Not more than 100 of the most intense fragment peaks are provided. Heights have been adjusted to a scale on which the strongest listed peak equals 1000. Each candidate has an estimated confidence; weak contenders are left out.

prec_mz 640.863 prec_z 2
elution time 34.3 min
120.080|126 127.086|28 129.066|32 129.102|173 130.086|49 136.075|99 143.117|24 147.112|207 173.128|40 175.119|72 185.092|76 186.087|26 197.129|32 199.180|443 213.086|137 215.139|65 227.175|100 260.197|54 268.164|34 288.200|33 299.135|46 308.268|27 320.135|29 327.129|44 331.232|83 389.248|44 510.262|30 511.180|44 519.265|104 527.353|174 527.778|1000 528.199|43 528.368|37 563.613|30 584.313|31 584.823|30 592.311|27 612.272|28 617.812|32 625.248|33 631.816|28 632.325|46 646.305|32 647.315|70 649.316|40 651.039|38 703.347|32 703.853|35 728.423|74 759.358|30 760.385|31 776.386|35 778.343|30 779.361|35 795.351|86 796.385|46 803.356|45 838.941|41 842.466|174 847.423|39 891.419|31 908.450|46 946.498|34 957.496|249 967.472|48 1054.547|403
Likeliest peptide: LLPDNSNPVAIK
ID confidence: 99%
PTMs: none; Intensity explained: 66%; Organism: Caenorhabditis elegans
Ions assigned: 129.10 is y1-H2O; 130.09 is y1-NH3; 147.11 is y1; 185.09 is internal-PD-CO; 197.13 is internal-PV; 199.18 is a2; 213.09 is internal-PD; 227.18 is b2; 260.20 is y2; 268.16 is internal-PVA; 299.14 is internal-SNP; 327.13 is internal-PDN; 331.23 is y3; 519.27 is y10-NH3++; 527.35 is y5; 527.78 is y10++; 528.20 is internal-PDNSN; 728.42 is y7; 842.47 is y8; 957.50 is y9; 1054.55 is y10

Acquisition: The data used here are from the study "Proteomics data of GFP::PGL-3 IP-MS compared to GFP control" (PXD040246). Sample source (organism): Caenorhabditis elegans. The proteins underwent trypsin digestion. The measurements used Orbitrap Exploris 480 as the mass spectrometer and HCD for fragmentation.